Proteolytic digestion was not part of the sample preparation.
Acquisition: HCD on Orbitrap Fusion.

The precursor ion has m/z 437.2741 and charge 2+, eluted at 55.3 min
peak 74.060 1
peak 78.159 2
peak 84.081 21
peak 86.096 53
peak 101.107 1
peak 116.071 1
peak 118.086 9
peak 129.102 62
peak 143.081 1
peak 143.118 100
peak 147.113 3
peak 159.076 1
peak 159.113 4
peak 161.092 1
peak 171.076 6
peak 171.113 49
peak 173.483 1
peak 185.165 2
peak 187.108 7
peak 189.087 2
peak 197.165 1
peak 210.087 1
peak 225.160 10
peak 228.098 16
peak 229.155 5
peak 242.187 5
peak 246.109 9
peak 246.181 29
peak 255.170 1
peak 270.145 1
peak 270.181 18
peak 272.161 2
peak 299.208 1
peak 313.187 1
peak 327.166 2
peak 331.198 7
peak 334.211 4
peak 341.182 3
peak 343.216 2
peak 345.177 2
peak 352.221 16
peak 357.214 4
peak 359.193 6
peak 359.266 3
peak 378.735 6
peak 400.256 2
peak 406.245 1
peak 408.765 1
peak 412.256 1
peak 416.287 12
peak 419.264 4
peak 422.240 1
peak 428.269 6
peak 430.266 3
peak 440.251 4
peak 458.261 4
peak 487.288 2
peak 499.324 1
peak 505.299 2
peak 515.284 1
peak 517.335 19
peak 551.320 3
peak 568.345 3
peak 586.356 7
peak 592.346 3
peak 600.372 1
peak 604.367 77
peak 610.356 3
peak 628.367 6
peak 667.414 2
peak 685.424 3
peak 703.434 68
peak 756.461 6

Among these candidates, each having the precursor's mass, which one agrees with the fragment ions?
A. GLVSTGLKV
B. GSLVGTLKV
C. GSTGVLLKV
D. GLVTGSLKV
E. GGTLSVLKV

Choice A (GLVSTGLKV). b and y ions that find a matching peak: 17 for A, 10 for B, 9 for C, 13 for D and 8 for E.

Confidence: 99%
Assigned peaks: 118.086: y1; 246.181: y2; 359.266: y3; 416.287: y4; 517.335: y5; 604.367: y6; 703.434: y7; 352.221: y7^2; 408.765: y8^2; 171.113: b2; 270.181: b3; 357.214: b4; 458.261: b5; 515.284: b6; 628.367: b7; 756.461: b8; 378.735: b8^2; 229.155: y2-NH3; 499.324: y5-H2O; 586.356: y6-H2O; 685.424: y7-H2O; 343.216: y7-H2O^2; 440.251: b5-H2O; 610.356: b7-H2O; 143.118: a2; 242.187: a3; 430.266: a5; 487.288: a6; 600.372: a7; 428.269: p-H2O^2; 159.076: internal-TG; 159.113: internal-VS-CO; 161.092: internal-ST-CO; 171.076: internal-ST-H2O; 187.108: internal-VS; 189.087: internal-ST; 228.098: internal-STG-H2O; 246.109: internal-STG; 272.161: internal-TGL; 299.208: internal-GLK; 345.177: internal-VSTG; 359.193: internal-STGL; 400.256: internal-TGLK; 74.060: immonium T; 84.081: immonium K-NH3; 86.096: immonium L/I; 101.107: immonium K